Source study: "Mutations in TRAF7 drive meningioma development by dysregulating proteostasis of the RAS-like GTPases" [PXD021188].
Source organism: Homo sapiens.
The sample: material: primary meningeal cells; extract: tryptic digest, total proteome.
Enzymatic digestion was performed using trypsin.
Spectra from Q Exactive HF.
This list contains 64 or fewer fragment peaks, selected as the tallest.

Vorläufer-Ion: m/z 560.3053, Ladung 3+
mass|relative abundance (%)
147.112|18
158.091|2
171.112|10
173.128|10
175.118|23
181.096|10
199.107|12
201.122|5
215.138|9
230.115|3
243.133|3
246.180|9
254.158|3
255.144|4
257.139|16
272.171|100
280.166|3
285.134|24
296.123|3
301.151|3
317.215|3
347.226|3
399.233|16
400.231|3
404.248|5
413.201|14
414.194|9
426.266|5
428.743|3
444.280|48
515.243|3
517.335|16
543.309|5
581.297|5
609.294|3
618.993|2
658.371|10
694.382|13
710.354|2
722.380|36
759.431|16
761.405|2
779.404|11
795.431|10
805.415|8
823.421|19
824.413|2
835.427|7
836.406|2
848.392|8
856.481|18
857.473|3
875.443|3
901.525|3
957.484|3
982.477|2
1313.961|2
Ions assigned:
147.11 y1
246.18 y2
347.23 y3
444.28 y4
658.37 y6
759.43 y7
856.48 y8
428.74 y8²⁺
243.13 b2
399.23 b3
722.38 b6
823.42 b7
426.27 y4-H2O
805.42 b7-H2O
215.14 a2
694.38 a6
795.43 a7
413.20 internal-PTVD
Best match: LERPPETPTVDPTVK
Confidence in the match: very strong
Cleavages seen: 10 of 14; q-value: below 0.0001; Source protein: Chromodomain-helicase-DNA-binding protein 4 (CHD4, Q14839); Protein positions: 697-711; Taxon: Homo sapiens; Observed mass: 1677.894 Da